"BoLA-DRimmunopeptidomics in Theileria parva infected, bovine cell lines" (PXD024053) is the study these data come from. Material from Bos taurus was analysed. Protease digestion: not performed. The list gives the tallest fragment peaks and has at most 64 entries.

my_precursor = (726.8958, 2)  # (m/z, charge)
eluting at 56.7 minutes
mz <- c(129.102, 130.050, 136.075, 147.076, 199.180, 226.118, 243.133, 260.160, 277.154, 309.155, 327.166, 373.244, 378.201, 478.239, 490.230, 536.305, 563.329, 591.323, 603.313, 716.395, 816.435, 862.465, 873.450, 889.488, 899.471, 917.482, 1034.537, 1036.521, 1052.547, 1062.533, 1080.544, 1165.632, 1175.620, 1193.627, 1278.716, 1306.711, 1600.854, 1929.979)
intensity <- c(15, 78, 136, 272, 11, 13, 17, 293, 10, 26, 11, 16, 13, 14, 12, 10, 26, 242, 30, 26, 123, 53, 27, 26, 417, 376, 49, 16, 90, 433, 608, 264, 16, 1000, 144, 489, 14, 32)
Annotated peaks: y1 (147.076) | y2 (260.160) | y3 (373.244) | y4 (536.305) | y7 (862.465) | b4 (478.239) | b5 (591.323) | b7 (816.435) | b8 (917.482) | b9 (1080.544) | b10 (1193.627) | b11 (1306.711) | y1-NH3 (130.050) | y2-NH3 (243.133) | b8-H2O (899.471) | b9-H2O (1062.533) | b10-H2O (1175.620) | a5 (563.329) | a8 (889.488) | a9 (1052.547) | a10 (1165.632) | a11 (1278.716) | internal-PQ (226.118) | internal-YL (277.154) | internal-PQT-H2O (309.155) | internal-PQT (327.166) | internal-TYL (378.201) | internal-PQTY (490.230) | internal-PQTYI (603.313) | internal-PQTYII (716.395) | immonium Y (136.075)
Putative peptide: RGTYLPQTYIIQ 99%
PTMs: none
Molecular formula: C67H105N17O19
Precursor mass error: -0.1 ppm
Cleavages seen: 7 of 11
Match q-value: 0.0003
Species: Bos taurus